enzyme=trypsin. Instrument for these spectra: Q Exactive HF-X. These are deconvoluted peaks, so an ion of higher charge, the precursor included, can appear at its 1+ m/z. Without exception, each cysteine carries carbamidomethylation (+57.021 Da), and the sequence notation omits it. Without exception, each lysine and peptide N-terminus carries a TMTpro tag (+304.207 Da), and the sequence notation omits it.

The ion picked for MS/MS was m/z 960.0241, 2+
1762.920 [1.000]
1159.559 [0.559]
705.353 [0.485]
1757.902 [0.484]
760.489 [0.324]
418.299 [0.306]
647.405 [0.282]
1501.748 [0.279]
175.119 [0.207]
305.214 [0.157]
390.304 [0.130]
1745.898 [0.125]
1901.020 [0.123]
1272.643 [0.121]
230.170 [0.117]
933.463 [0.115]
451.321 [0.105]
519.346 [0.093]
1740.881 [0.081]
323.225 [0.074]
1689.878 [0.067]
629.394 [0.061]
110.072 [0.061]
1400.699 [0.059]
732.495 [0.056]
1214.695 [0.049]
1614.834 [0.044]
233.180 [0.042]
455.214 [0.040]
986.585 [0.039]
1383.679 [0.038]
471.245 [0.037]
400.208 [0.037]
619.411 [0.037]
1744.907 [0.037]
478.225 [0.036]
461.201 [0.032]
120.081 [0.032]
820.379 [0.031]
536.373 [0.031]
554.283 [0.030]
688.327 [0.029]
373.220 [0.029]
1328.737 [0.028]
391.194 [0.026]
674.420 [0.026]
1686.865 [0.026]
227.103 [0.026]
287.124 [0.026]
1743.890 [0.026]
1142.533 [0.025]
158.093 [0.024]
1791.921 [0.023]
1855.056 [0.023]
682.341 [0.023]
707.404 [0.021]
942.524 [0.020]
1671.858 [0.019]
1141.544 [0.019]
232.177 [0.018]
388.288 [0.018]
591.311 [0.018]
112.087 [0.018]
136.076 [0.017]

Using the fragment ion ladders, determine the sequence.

A neutral mass of 1918.034 Da follows from the precursor at m/z 960.0241 with charge 2+.

y ions, from the C-terminus, starting at water plus a proton (19.018):
y1 175.119: +156.101 = R
y3 391.194: +216.075 = a gap that fits D + T, or E + S (order open)
y4 478.225: +87.031 = S
y5 591.311: +113.086 = L/I
y6 705.353: +114.042 = N
y7 820.379: +115.026 = D
y8 933.463: +113.084 = L/I
y10 1159.559: +226.096 = a gap that fits E + P (order open)
y11 1272.643: +113.084 = L/I
y12 1400.699: +128.056 = Q
y13 1501.748: +101.049 = T
Gap between the last y ion and the whole peptide (MH+): 417.29 = L/I with the terminal +304.21

b ladder from the N-terminus, baseline proton = 1.007:
b1 418.299: +417.292 = L/I with the terminal +304.21
b2 519.346: +101.047 = T
b3 647.405: +128.059 = Q
b4 760.489: +113.084 = L/I
b6 986.585: +226.096 = a gap that fits E + P (order open)
b8 1214.695: +228.110 = a gap that fits D + L/I, or E + V, or M + P (order open)
b9 1328.737: +114.042 = N

Putting the steps together: LTQL(226.096 Da)LDNLS(216.075 Da)R. This is not a full sequence. Mass does not tell L from I, so L stands for either.

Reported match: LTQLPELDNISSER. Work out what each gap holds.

PE weighs 226.095, for the gap of 226.096.
SE weighs 216.075, for the gap of 216.075.
Its calculated mass is 1918.033 Da, and the precursor gives 1918.034.

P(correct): 99%
Peak identities: Imm-R-NH3 at 112.087; y1-NH3 at 158.093; y1 at 175.119; int(PE) at 227.103; whole tag at 305.214; a1 at 390.304; y3 at 391.194; b1 at 418.299; int(PELD) at 455.214; y4-NH3 at 461.201; y4 at 478.225; b2 at 519.346; y5 at 591.311; a3 at 619.411; b3-H2O at 629.394; b3 at 647.405; int(PELDNI) at 682.341; y6-NH3 at 688.327; y6 at 705.353; a4 at 732.495; b4 at 760.489; y7 at 820.379; y8 at 933.463; b6 at 986.585; y10-H2O at 1141.544; y10-NH3 at 1142.533; y10 at 1159.559; b8 at 1214.695; y11 at 1272.643; b9 at 1328.737; y12-NH3 at 1383.679; y12 at 1400.699; y13 at 1501.748